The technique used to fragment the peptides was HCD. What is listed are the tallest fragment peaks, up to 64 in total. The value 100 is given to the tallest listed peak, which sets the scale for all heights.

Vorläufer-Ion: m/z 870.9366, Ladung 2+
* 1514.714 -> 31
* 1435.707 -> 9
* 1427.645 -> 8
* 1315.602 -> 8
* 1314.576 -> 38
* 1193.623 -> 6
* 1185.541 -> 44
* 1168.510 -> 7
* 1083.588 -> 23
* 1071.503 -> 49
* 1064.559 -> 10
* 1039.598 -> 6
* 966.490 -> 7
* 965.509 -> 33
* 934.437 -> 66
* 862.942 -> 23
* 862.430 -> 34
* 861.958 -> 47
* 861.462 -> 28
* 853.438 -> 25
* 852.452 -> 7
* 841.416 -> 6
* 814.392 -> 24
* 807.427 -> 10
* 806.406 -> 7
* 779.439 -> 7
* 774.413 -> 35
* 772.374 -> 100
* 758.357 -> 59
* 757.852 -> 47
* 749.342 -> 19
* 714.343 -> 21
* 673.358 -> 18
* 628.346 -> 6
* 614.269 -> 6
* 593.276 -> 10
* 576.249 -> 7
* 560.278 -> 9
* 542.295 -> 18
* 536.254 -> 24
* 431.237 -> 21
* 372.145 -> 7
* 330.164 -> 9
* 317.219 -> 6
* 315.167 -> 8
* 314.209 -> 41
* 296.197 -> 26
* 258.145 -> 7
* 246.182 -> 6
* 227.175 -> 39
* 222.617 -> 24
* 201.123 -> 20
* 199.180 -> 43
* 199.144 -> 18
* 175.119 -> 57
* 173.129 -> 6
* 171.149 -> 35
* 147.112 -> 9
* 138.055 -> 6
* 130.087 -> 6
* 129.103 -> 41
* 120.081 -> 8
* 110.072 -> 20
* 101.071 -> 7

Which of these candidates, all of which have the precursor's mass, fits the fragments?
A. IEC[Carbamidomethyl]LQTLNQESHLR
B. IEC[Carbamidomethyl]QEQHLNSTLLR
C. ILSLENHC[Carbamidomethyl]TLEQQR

It is C, ILSLENHC[Carbamidomethyl]TLEQQR.

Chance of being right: 99%
What each peak is: 101.071: immonium Q, 110.072: immonium H, 173.129: internal LS-CO, 175.119: y1, 199.180: a2, 201.123: internal LS, 227.175: b2, 296.197: b3-H2O, 314.209: b3, 330.164: internal SLE, 431.237: y3, 536.254: y8++, 560.278: y4, 593.276: y9++, 673.358: y5, 714.343: y11++, 749.342: y12-NH3++, 757.852: y12++, 758.357: y12++ iso1, 774.413: y6, 779.439: a7, 807.427: b7, 814.392: y13++, 862.430: parent-NH3++, 934.437: y7, 1071.503: y8, 1168.510: y9-NH3, 1185.541: y9, 1314.576: y10, 1427.645: y11, 1514.714: y12